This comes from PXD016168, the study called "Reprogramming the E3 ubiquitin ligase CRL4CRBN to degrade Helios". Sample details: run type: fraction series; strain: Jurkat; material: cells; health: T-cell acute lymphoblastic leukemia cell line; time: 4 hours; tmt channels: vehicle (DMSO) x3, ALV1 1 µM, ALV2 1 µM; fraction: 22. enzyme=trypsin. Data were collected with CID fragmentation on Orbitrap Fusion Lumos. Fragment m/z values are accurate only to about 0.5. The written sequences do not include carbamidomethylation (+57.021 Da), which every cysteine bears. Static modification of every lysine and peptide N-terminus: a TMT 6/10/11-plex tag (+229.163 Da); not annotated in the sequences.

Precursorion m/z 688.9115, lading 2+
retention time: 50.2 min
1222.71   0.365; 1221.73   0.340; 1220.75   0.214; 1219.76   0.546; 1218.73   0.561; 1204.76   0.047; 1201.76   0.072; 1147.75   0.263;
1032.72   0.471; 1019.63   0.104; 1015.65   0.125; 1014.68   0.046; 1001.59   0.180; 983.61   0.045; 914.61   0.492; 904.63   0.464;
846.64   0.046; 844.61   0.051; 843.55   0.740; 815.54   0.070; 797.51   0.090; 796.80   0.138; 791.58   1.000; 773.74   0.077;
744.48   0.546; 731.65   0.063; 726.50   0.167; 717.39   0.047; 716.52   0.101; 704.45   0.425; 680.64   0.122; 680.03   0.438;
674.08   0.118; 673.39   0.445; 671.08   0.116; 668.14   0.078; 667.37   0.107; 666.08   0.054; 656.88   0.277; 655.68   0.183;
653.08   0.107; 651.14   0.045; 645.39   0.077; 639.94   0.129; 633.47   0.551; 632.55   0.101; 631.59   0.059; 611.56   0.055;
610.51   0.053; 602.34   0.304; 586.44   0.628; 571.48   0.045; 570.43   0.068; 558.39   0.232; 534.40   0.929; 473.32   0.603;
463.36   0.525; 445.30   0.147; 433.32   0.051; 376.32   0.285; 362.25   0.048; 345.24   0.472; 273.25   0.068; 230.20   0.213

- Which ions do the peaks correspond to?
  y1	376.32
y2	463.36
y3	534.40
y4	633.47
y5	704.45
y6	791.58
y7	904.63
y8	1032.72
b1	345.24
b2	473.32
b3	586.44
b4	673.39
b5	744.48
b6	843.55
b7	914.61
b8	1001.59
y8-H2O	1014.68
y8-NH3	1015.65
b5-H2O	726.50
b8-H2O	983.61
a2	445.30
a3	558.39
a4	645.39
a6	815.54
parent-H2O^2+	680.03
b6 isotope	844.61

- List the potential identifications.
  DQLSAVASK
Posterior probability: 0.99

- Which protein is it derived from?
  COMM domain-containing protein 9 (COMMD9, Q9P000), residues 190 to 198.

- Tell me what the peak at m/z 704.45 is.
  At m/z 704.45 the ion is y5, which denotes the last 5 residues (AVASK), charge 1+.